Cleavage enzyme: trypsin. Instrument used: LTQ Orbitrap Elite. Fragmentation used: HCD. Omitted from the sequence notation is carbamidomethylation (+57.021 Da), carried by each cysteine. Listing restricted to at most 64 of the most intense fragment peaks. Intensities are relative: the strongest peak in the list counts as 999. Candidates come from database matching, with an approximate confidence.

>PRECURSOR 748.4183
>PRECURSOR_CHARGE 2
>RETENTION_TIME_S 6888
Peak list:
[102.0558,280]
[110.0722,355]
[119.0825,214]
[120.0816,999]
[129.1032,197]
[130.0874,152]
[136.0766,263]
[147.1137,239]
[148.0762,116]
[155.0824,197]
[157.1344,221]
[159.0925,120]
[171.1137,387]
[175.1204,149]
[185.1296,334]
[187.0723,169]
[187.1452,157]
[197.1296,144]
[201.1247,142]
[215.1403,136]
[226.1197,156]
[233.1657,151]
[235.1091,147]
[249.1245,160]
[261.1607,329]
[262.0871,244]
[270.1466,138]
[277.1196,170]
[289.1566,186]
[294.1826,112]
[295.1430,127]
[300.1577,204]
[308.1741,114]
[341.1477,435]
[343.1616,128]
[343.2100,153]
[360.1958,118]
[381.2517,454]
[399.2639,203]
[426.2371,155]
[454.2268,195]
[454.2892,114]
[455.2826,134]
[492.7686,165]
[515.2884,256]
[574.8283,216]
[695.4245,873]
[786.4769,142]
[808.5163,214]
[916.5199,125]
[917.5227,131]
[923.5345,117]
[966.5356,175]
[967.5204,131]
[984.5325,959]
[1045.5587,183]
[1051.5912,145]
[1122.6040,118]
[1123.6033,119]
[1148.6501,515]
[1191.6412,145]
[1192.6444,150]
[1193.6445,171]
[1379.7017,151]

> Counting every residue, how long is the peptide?
Length: 15 residues.

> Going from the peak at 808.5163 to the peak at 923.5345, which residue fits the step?
The distance between the peaks is 115.0182, which fits the residue mass of aspartate (D), 115.0269.

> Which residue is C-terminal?
R (arginine).

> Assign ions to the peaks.
175.1204 = y1 +R, 343.2100 = y3 +PA, 695.4245 = y7, 808.5163 = y8 +L, 923.5345 = y9 +D, 1051.5912 = y11 +GA, 1148.6501 = y12 +P, 574.8283 = y12²⁺, 235.1091 = b2 +FS, 226.1197 = internal PGA, 300.1577 = internal ADL, 341.1477 = internal PGAD, 120.0816 = immonium F

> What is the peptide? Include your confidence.
FSIPGADLPGVVPAR
ID confidence: 0.99

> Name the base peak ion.
The peak at m/z 120.0816 is immonium F: the immonium ion of phenylalanine.

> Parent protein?
NADPH-adrenodoxin reductase (ARH2, A0A1D8PH88), residues 131 to 145.

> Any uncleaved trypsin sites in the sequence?
The peptide contains none.

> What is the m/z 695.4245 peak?
The ion observed at m/z 695.4245 is y7. It represents the last 7 residues (PGVVPAR), charge 1+.